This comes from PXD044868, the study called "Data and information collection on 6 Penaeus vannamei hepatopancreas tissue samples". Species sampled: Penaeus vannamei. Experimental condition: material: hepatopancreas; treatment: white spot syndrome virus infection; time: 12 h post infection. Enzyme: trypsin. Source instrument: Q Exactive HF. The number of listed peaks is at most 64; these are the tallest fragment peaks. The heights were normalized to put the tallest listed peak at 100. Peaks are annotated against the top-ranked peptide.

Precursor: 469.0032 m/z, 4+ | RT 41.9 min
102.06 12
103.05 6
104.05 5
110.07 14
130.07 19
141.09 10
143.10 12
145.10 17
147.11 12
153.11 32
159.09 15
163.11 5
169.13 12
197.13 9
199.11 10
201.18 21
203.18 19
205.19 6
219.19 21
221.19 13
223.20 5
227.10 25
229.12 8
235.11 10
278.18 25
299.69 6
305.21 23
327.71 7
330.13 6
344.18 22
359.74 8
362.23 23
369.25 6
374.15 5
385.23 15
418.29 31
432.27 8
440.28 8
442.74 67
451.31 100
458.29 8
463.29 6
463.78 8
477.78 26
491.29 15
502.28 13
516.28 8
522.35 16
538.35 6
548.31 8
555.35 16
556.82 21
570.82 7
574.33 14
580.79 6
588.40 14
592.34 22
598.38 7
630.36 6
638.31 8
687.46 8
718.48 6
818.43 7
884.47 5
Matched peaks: 451.31 = y(1) | 598.38 = y(2) | 299.69 = y(2)++ | 418.29 = b(1) | 555.35 = b(2) | 278.18 = b(2)++ | 327.71 = b(3)++ | 385.23 = b(4)++ | 884.47 = b(5) | 442.74 = b(5)++ | 516.28 = b(6)++ | 580.79 = b(7)++ | 638.31 = b(8)++ | 330.13 = int VDD | 102.06 = imm. E | 110.07 = imm. H | 305.21 = intact tag
Best hit: (itraq8)-LHVDDFEDFK(itraq8)
How sure: near certain
Chemical formula: C72[13C]14H129N19[15N]2O25
Precursor error: -2.2 ppm
Share of listed intensity explained: 38%
Bonds covered: 9 of 9
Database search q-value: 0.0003
Protein's organism: Penaeus vannamei
Order not fixed by the main ion series: none